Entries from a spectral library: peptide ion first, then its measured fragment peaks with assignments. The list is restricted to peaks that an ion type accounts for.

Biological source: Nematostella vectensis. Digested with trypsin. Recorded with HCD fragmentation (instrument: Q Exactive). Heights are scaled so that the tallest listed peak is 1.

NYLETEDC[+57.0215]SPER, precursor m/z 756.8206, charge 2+
133.043 | 0.118 imm(C(cam)) / 136.076 | 0.461 imm(Y) / 175.119 | 0.232 y1+ / 250.119 | 1.000 a2+ /
278.113 | 0.438 b2+ / 373.188 | 0.108 b3-H2O+ / 391.198 | 0.407 b3+ / 401.214 | 0.126 y3+ /
648.274 | 0.246 y5+ / 763.296 | 0.214 y6+ / 892.344 | 0.173 y7+ / 993.392 | 0.452 y8+ /
1122.429 | 0.364 y9+ / 1235.526 | 0.354 y10+
How sure: firm

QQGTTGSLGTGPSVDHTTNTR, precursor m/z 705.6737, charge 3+
175.119 | 0.197 y1+ / 185.092 | 0.187 PS internal / 239.114 | 0.321 b2-H2O+ / 240.098 | 0.483 b2-NH3+ /
242.114 | 0.200 GPS internal / 297.119 | 0.181 b3-NH3+ / 365.186 | 0.228 y6++ / 398.163 | 0.187 b4-NH3+ /
491.258 | 0.239 y4+ / 564.276 | 0.635 y10++ / 592.304 | 0.445 y5+ / 592.786 | 0.775 y11++ /
643.311 | 0.388 y12++ / 662.816 | 0.288 y13-H2O++ / 671.820 | 0.997 y13++ / 699.669 | 1.000 precursor-H2O+++ /
728.364 | 0.499 y14++ / 729.364 | 0.859 y6+ / 771.876 | 0.203 y15++ / 772.381 | 0.224 y15++ isotope /
791.381 | 0.226 y16-H2O++ / 800.389 | 0.620 y16++ / 841.908 | 0.184 y17-H2O++ / 844.390 | 0.700 y7+ /
850.914 | 0.357 y17++ / 929.949 | 0.300 y19++ / 1127.546 | 0.524 y10+ / 1184.567 | 0.441 y11+ /
1342.637 | 0.279 y13+
How sure: firm

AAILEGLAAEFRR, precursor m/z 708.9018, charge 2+
112.087 | 0.184 imm(R-NH3) / 120.081 | 0.927 imm(F) / 143.081 | 0.158 b2+ / 175.119 | 0.827 y1+ /
243.134 | 0.154 LE internal / 256.165 | 0.957 b3+ / 369.250 | 0.157 b4+ / 460.259 | 1.000 y8++ /
478.288 | 0.352 y3+ / 524.780 | 0.091 y9++ / 555.312 | 0.206 b6+ / 581.322 | 0.326 y10++ /
637.866 | 0.199 y11++ / 661.346 | 0.191 y5-NH3+ / 668.399 | 0.094 b7+ / 673.378 | 0.145 y12++ /
678.367 | 0.106 y5+ / 699.894 | 0.239 precursor-H2O++ / 732.380 | 0.260 y6-NH3+ / 749.405 | 0.177 y6+ /
902.490 | 0.312 y8-NH3+ / 919.506 | 0.239 y8+ / 1031.524 | 0.358 y9-NH3+ / 1048.543 | 0.215 y9+ /
1144.615 | 0.202 y10-NH3+ / 1242.678 | 0.239 b12+
How sure: firm

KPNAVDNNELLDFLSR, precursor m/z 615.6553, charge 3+
175.119 | 0.270 y1+ / 199.181 | 0.163 LL-CO internal / 201.124 | 0.125 LS internal / 227.176 | 0.104 LL internal /
229.117 | 0.127 LD internal / 245.125 | 0.096 y2-NH3+ / 262.151 | 0.131 y2+ / 283.140 | 0.094 PNA internal /
375.235 | 0.144 y3+ / 427.212 | 0.118 b8++ / 483.220 | 0.127 b9-NH3++ / 491.734 | 0.121 b9++ /
510.303 | 0.217 b5+ / 522.304 | 0.654 y4+ / 625.329 | 0.133 b6+ / 637.330 | 0.942 y5+ /
739.374 | 0.188 b7+ / 750.414 | 1.000 y6+ / 853.416 | 0.266 b8+ / 863.498 | 0.462 y7+ /
982.459 | 0.365 b9+ / 1095.545 | 0.102 b10+
How sure: firm